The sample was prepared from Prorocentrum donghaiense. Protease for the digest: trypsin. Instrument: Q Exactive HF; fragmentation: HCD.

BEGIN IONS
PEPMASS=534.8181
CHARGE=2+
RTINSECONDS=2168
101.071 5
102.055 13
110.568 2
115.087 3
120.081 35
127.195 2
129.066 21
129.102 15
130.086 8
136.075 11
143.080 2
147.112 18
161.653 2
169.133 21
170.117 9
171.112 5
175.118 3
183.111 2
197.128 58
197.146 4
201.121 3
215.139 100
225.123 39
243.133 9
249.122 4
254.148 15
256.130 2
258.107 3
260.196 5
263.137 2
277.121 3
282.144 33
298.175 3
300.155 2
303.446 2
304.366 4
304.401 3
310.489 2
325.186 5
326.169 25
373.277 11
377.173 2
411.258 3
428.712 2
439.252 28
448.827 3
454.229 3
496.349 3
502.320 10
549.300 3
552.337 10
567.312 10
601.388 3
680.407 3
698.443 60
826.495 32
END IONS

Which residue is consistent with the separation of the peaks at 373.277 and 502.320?
Gap of 129.043 observed, consistent with residue mass 129.043 for glutamate (E).

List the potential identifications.
EIGAPVELLK 0.99

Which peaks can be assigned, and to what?
147.112 (y1) | 260.196 (y2) | 373.277 (y3) | 502.320 (y4) | 601.388 (y5) | 698.443 (y6) | 826.495 (y8) | 243.133 (b2) | 300.155 (b3) | 567.312 (b6) | 129.102 (y1-H2O) | 130.086 (y1-NH3) | 225.123 (b2-H2O) | 282.144 (b3-H2O) | 549.300 (b6-H2O) | 102.055 (a1) | 215.139 (a2) | 101.071 (int GA-CO) | 129.066 (int GA) | 169.133 (int PV-CO) | 171.112 (int IG) | 197.128 (int PV) | 325.186 (int GAPV) | 326.169 (int PVE) | 439.252 (int PVEL) | 552.337 (int PVELL)

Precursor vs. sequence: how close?
The calculated m/z is 534.8186, so the error is -0.9 ppm.